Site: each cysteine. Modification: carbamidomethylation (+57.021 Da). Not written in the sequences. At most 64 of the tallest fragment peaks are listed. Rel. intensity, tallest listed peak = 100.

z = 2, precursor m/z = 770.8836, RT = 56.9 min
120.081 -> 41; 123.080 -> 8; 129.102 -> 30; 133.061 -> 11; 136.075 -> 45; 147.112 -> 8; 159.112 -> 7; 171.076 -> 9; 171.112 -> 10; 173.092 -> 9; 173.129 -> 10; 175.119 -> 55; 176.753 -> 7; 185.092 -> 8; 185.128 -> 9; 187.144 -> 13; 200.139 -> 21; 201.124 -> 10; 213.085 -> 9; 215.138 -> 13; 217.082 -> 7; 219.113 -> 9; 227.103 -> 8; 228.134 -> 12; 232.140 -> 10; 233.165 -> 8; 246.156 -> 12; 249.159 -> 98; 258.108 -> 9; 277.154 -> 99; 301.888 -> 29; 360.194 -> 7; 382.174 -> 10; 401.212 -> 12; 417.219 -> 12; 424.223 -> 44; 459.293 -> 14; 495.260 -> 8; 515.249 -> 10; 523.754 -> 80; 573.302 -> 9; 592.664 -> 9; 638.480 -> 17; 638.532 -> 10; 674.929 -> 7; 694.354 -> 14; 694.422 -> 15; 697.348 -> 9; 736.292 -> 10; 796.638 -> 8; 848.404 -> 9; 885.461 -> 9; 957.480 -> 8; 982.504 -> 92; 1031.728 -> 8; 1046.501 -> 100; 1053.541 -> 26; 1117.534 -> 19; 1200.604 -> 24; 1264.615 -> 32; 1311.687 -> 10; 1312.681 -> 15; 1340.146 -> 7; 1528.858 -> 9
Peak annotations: 1046.501 y9 | 277.154 b2 | 249.159 a2 | 982.504 y9-CH4SO | 523.754 y9^2+ | 175.119 y1 | 136.075 imm(Y) | 424.223 b3 | 120.081 imm(F) | 1264.615 y11 | 1053.541 y10-CH4SO | 1200.604 y11-CH4SO | 1117.534 y10 | 246.156 y2 | 417.219 y4 | 848.404 y7 | 219.113 int FA | 573.302 y5 | 495.260 b4 | 360.194 y3
Likeliest peptide: YIFAPTQM(ox)K(fo)GNAR, probable, 90%
Modifications: oxidation on M8 and formylation on K9; Chemical formula: C68H105N19O20S; Intensity explained: 63%; Cleavages seen: 9 of 12; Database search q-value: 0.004; From protein: Vitellogenin (AWC38_SpisGene2954, A0A2B4SSW5); Organism: Stylophora pistillata; Order taken from the database: Y1-I2, P5-T6, Q7-M8

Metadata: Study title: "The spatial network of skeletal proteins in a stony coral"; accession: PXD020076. Biological source: Stylophora pistillata. Experimental condition: material: skeleton (cleaned skeletal powder); treatment: BS3 cross-linking; extract: EDTA-insoluble skeletal organic matrix. The sample was digested using trypsin. Instrument used: Q Exactive HF.